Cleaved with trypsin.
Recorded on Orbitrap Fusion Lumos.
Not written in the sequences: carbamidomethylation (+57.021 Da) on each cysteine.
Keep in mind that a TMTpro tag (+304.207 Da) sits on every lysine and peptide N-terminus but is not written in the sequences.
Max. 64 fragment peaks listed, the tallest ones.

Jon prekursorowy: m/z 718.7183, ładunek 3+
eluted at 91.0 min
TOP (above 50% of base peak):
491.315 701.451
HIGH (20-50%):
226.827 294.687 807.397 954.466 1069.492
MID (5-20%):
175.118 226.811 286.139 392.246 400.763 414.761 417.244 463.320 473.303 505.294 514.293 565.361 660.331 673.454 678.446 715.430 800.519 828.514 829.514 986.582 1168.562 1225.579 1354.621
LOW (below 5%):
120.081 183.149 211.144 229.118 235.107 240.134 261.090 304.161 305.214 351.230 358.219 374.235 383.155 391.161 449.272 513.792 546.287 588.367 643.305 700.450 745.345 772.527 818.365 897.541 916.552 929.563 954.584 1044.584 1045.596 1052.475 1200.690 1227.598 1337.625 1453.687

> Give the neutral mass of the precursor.
Subtract 1.00728 from the m/z and multiply the result by 3: 2153.133 Da.

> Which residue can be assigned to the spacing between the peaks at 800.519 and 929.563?
A residue mass of 129.043, that of glutamate (E), matches the observed gap of 129.044.

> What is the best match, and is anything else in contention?
SVPLVEGVDFFNELER, very high

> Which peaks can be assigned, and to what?
175.118 is y1 +R; 304.161 is y2 +E; 417.244 is y3 +L; 546.287 is y4 +E; 660.331 is y5 +N; 807.397 is y6 +F; 954.466 is y7 +F; 1069.492 is y8 +D; 1168.562 is y9 +V; 1225.579 is y10 +G; 1354.621 is y11 +E; 1453.687 is y12 +V; 392.246 is b1 +S; 491.315 is b2 +V; 588.367 is b3 +P; 701.451 is b4 +L; 800.519 is b5 +V; 929.563 is b6 +E; 986.582 is b7 +G; 643.305 is y5-17; 1052.475 is y8-17; 473.303 is b2-18; 463.320 is a2; 673.454 is a4; 772.527 is a5; 183.149 is int. PL-28; 211.144 is int. PL; 229.118 is int. VE; 286.139 is int. VEG; 391.161 is int. FNE; 120.081 is immonium F; 305.214 is intact tag
Probably co-isolated: AEPLISEMEAVINK, charge 3, m/z 718.08; its peaks: 505.294 is b2; 565.361 is y2; 678.446 is y3; 715.430 is b4; 828.514 is b5; 1044.584 is b7